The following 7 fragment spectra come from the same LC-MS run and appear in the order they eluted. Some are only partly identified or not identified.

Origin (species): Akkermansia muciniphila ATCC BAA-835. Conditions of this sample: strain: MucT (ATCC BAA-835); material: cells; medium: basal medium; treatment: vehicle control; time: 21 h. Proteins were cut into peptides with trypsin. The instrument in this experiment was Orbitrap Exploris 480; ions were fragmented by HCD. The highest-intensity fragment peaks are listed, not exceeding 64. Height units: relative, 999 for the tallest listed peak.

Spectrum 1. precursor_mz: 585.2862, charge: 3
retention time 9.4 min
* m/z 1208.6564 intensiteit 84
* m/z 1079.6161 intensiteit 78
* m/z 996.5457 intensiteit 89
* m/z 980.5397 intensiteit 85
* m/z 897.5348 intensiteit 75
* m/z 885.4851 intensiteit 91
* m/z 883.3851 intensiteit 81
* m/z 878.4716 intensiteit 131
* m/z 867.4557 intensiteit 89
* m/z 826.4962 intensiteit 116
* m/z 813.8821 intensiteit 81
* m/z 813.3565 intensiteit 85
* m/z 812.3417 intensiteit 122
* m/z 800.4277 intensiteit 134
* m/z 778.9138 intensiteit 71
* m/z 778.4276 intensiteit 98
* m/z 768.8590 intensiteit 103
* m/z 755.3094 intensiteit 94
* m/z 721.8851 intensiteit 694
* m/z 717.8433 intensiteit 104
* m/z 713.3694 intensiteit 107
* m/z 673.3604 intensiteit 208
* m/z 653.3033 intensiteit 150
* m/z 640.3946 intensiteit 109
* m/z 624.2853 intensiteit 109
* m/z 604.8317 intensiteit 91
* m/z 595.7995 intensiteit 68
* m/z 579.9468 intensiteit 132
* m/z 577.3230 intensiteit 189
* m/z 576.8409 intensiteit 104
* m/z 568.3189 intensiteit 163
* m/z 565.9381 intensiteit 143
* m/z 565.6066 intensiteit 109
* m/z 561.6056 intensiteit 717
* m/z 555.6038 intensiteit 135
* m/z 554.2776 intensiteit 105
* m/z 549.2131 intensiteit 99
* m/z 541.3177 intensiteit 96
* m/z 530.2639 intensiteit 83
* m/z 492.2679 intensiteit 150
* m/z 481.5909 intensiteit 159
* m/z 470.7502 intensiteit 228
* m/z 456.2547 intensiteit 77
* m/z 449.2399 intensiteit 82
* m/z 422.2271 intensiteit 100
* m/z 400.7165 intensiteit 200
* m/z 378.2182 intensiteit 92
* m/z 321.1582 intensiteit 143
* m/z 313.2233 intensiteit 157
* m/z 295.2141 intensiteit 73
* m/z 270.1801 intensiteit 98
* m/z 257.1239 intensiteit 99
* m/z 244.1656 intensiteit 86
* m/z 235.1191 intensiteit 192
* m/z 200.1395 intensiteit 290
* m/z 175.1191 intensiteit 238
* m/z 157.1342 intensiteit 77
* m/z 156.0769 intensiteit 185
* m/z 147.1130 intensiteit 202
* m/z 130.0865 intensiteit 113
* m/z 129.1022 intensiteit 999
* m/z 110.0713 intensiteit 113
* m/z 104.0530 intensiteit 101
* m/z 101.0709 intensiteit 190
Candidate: unidentified

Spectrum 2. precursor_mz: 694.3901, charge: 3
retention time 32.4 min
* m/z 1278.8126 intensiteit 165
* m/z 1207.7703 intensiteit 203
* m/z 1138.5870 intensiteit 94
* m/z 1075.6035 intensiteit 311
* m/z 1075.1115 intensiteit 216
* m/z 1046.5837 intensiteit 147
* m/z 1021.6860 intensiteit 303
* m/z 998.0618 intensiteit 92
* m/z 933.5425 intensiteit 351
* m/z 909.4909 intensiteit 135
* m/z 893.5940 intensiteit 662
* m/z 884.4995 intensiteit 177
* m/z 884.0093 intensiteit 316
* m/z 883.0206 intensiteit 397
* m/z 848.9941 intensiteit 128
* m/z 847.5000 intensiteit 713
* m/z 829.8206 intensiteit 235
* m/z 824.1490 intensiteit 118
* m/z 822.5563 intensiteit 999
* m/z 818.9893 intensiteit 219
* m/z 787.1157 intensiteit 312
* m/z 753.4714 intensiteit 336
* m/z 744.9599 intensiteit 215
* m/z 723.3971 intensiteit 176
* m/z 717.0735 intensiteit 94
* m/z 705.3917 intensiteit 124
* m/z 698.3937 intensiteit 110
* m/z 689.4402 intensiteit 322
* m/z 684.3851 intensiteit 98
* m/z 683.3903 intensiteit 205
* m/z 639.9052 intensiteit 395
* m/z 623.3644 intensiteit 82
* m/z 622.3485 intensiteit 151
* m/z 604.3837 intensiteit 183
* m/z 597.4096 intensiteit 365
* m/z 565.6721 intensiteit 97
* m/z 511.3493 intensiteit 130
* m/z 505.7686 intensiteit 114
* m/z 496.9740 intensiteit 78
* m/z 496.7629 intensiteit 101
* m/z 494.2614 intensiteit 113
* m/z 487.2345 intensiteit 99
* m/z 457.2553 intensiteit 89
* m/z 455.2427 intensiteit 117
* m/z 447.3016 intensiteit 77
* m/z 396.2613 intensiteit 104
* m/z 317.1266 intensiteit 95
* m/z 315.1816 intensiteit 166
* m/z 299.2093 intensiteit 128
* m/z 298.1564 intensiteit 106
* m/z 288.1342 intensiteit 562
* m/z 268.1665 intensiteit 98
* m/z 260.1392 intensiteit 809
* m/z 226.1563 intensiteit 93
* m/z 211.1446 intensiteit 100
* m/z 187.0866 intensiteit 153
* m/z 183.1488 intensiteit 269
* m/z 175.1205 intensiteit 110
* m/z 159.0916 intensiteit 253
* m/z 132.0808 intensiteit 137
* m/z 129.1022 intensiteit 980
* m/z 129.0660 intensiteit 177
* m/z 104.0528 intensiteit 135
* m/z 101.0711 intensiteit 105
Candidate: no peptide assigned
A peptide near this m/z would explain some peaks: TWKPLGPETAGMQVAWKAPKPVLLR, charge 4, m/z 694.40; its peaks: y1 175.1205, b2 288.1342, y5 597.4096, b6 683.3903, y7 822.5563, y8 893.5940, y9 1021.6860, b11 1138.5870, y10 1207.7703, y11 1278.8126

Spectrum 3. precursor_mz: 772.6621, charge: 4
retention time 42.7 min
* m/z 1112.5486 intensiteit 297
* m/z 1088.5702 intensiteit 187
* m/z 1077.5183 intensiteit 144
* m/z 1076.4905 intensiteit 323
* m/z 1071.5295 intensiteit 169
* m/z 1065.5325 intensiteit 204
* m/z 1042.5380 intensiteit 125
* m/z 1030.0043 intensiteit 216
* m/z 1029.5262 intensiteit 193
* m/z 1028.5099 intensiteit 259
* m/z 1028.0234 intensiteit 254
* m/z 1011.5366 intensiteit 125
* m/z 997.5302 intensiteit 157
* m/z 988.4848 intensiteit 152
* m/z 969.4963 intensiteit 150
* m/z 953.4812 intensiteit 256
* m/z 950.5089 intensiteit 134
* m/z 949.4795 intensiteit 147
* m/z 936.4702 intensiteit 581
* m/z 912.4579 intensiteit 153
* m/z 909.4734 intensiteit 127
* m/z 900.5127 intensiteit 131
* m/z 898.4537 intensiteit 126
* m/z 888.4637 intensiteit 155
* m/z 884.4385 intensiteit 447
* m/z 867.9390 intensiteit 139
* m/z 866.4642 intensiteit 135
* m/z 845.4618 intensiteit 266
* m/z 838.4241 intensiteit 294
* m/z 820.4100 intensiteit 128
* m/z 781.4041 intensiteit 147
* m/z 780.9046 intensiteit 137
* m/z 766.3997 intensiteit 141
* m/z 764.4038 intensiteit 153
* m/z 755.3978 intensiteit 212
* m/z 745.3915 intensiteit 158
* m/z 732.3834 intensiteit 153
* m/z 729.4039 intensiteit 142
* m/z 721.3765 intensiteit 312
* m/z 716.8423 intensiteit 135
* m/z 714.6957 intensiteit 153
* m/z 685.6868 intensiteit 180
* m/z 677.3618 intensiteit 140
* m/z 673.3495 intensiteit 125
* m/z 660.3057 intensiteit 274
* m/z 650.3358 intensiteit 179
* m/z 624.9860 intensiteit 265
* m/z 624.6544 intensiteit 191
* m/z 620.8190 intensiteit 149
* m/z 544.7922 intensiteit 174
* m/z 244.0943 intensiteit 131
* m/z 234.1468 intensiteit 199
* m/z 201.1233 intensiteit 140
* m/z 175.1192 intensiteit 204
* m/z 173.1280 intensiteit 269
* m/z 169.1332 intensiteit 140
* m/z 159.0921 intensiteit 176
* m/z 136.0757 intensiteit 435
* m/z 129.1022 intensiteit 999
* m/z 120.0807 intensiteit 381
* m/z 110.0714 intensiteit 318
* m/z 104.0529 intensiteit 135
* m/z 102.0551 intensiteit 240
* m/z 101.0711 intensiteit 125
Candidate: unknown
A peptide near this m/z would explain some peaks: SSSPAMRDMLKDLYASISESK, charge 3, m/z 772.71; its peaks: y2 234.1468, y6 650.3358, y7 721.3765, y8 884.4385, b10 1076.4905, y10 1112.5486

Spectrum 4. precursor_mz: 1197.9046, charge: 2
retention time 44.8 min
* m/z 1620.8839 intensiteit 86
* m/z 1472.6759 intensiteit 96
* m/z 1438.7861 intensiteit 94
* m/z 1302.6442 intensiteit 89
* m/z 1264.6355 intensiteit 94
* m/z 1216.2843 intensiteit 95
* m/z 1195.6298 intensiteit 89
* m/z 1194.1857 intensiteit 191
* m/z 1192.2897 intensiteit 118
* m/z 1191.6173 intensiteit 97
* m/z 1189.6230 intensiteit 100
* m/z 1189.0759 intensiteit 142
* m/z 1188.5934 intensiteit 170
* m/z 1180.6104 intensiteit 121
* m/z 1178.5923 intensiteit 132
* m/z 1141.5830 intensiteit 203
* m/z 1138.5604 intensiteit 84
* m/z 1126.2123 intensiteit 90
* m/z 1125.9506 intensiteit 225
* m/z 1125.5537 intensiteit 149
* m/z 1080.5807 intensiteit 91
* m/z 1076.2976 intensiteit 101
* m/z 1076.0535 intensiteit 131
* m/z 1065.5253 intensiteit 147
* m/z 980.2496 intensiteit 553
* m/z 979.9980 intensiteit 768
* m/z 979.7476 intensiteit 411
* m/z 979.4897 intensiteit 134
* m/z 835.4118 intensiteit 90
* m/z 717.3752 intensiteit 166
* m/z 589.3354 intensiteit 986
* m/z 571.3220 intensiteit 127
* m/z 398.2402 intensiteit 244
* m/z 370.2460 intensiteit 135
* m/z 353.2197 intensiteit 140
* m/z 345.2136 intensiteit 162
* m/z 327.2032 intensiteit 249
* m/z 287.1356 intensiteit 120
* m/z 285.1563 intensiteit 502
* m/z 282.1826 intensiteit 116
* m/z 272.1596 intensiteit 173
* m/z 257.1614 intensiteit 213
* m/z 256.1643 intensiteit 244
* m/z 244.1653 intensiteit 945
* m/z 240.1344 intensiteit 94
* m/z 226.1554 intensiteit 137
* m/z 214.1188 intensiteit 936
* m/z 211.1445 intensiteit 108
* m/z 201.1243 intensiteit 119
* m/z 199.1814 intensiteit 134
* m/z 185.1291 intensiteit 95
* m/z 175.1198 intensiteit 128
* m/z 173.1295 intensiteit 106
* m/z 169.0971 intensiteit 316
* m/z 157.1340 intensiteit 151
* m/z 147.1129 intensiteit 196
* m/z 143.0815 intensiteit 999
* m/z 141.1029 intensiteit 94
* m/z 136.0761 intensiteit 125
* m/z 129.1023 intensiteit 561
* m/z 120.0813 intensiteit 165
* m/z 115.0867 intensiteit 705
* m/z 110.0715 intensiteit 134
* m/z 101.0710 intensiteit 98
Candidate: unassigned

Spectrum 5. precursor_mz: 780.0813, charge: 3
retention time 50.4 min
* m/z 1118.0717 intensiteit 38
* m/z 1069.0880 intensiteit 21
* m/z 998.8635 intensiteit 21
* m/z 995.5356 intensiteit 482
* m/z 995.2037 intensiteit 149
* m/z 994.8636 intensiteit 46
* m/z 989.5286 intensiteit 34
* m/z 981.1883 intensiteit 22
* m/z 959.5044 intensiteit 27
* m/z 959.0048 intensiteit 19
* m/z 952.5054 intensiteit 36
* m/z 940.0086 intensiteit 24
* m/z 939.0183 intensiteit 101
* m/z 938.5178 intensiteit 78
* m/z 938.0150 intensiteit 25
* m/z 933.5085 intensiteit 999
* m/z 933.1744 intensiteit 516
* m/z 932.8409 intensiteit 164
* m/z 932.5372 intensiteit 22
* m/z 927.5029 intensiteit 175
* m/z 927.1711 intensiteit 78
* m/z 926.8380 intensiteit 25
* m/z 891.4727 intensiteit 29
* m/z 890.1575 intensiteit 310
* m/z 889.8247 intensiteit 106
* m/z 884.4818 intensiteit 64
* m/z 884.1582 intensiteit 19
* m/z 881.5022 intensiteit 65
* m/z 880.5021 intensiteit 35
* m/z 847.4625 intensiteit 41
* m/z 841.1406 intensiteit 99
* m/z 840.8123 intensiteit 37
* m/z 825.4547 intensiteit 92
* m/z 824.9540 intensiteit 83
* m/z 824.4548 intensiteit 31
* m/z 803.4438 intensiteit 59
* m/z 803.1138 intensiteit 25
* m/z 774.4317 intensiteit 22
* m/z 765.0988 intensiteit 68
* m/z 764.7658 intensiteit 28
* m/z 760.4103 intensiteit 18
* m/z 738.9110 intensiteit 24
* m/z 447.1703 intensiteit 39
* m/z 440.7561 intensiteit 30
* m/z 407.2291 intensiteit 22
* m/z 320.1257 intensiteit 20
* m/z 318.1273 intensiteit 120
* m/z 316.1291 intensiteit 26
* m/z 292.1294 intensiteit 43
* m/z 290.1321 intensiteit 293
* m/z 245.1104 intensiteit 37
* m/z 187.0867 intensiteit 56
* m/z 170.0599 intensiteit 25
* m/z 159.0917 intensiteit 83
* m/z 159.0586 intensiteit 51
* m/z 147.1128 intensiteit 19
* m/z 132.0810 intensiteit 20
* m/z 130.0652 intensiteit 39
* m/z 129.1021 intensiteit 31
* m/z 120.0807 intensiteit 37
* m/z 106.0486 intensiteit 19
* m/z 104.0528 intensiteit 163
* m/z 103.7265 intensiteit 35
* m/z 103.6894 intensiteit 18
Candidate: not identified

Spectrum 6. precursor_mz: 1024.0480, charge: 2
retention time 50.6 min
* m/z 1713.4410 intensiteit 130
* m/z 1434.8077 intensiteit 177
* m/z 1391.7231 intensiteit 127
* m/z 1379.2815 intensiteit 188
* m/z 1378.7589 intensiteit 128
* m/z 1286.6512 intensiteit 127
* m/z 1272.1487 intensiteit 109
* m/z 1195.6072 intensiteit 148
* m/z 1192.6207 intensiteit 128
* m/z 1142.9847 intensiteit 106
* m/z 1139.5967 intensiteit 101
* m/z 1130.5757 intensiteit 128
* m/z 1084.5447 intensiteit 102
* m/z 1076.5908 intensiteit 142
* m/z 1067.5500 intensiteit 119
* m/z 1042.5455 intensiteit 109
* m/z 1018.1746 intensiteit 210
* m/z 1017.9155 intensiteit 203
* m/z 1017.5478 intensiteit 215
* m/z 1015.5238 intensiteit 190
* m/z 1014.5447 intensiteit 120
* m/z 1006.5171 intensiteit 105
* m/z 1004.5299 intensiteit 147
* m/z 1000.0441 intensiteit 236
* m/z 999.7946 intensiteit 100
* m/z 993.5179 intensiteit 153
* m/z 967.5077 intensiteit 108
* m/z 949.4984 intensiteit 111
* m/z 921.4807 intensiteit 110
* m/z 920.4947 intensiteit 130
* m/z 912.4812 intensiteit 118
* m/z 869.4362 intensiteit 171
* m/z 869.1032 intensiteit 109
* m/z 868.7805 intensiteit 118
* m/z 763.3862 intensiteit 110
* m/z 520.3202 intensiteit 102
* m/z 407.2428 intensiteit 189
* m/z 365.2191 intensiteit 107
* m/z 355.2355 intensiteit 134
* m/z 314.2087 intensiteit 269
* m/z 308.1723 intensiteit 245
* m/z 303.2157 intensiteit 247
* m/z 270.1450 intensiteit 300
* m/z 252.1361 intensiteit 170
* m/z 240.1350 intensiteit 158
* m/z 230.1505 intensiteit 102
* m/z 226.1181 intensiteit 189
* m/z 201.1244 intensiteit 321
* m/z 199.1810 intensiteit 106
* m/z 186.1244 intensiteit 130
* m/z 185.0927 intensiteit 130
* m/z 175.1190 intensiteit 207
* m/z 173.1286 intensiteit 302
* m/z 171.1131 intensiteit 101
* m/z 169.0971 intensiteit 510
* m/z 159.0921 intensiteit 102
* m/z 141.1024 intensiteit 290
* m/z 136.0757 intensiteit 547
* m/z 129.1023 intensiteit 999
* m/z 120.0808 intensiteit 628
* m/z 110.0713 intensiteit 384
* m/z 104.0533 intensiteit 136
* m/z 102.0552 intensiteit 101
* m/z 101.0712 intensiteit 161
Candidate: LRGELSSNLTGRASMGELR 55%; PGGTNRPVISRPEGNRPSR 10%
More than one peptide fits the precursor and some of the fragments.
Annotated peaks (top candidate):
  175.1190 y1 +R
  763.3862 y7
  1391.7231 y13
  967.5077 y18^2+
  1286.6512 y12-H2O
  1015.5238 precursor-NH3^2+
  102.0552 imm(E)
  104.0533 imm(M)

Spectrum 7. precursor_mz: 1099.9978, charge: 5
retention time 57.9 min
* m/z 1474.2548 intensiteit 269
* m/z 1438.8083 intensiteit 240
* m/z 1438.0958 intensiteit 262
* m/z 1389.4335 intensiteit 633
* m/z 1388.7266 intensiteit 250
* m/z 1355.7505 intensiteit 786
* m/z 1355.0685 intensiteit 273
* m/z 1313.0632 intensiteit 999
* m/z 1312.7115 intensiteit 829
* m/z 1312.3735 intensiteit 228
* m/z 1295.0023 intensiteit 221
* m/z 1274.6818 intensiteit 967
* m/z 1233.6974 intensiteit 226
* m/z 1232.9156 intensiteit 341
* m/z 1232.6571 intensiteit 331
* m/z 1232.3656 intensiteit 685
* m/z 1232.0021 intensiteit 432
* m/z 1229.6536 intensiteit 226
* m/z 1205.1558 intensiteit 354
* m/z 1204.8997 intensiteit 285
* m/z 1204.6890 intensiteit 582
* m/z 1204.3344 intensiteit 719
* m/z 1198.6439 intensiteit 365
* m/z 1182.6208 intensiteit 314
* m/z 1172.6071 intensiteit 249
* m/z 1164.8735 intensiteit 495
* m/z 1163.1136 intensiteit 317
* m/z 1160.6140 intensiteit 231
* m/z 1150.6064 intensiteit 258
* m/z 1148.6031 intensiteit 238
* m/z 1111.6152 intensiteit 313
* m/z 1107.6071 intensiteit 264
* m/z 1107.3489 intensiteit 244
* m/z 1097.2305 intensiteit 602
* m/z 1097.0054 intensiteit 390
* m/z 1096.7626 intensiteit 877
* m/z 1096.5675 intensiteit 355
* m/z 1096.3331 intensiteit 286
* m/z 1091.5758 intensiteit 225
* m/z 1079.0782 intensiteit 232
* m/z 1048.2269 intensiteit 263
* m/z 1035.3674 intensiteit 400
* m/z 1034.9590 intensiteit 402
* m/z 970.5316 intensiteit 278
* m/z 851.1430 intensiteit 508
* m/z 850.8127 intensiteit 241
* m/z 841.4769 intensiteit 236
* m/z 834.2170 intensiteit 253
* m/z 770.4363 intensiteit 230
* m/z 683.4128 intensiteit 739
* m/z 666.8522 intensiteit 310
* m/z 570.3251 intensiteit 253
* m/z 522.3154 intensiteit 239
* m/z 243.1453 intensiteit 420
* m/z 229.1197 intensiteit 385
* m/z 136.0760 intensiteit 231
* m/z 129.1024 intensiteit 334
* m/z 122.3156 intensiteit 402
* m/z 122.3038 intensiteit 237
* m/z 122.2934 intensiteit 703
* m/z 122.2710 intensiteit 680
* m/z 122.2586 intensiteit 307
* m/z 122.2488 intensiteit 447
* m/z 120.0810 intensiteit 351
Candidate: no peptide assigned